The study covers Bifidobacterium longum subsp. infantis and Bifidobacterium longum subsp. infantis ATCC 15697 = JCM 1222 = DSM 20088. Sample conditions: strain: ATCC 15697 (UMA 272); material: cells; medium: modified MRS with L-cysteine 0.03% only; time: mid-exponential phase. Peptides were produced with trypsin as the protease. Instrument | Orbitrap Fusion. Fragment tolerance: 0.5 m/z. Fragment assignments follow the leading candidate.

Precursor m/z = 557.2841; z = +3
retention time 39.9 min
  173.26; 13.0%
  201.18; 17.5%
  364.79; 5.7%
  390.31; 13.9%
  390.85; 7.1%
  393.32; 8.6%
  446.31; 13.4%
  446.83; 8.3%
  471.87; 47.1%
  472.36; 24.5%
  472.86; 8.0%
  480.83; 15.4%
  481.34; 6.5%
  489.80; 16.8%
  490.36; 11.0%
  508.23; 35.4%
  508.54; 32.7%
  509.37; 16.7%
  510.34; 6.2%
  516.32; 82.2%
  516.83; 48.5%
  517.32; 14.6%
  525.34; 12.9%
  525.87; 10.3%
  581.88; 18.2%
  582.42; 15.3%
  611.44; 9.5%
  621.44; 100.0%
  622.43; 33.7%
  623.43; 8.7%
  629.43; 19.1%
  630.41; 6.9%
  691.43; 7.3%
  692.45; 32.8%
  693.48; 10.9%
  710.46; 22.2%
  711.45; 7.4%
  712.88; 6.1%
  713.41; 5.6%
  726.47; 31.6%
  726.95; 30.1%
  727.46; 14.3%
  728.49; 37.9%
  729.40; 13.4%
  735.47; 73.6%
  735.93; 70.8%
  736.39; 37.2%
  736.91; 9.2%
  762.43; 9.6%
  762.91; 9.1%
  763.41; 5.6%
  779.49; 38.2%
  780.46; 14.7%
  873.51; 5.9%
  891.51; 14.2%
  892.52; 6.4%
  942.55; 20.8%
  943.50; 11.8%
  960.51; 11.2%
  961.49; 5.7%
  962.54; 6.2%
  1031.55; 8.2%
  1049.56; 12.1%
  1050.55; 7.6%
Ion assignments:
  621.44 y5+
  516.32 b5+
  735.47 y13++
  471.87 y8++
  779.49 y7+
  728.49 b7+
  508.23 y4+
  622.43 y5+ isotope
  692.45 y6+
  710.46 b7-H2O+
  942.55 y8+
  629.43 b6+
  581.88 b11++
  201.18 b2+
  489.80 b9++
  480.83 b9-H2O++
  780.46 y7+ isotope
  891.51 b8+
  390.31 y7++
  446.31 b8++
  729.40 b7+ isotope
  173.26 a2+
  525.34 b10++
  1049.56 b10+
  943.50 y8+ isotope
  960.51 b9-H2O+
  693.48 y6+ isotope
  762.43 b14++ or y7-NH3+
  611.44 b6-H2O+
  393.32 y3+
  1031.55 b10-H2O+
  1050.55 b10+ isotope
  711.45 b7-H2O+ isotope
  892.52 b8+ isotope
  712.88 b13++
  873.51 b8-H2O+
  364.79 b7++
  961.49 b9-H2O+ isotope
Plausible peptides:
1) SIAEDIVYSALDM[Oxidation]VK 99%
Modifications: oxidation on M13
Formula: C73H120N16O26S
Theoretical neutral mass: 1668.8280 Da
Precursor mass error: +1.5 ppm
Share of listed intensity explained: 65%
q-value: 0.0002
Protein match: Small ribosomal subunit protein uS7 (rpsG, B7GU48)
Protein positions: 37-51
Taxon: Bifidobacterium longum
Measured neutral mass: 1668.830 Da
Order taken from the database: S1-I2, A3-D5, V14-K15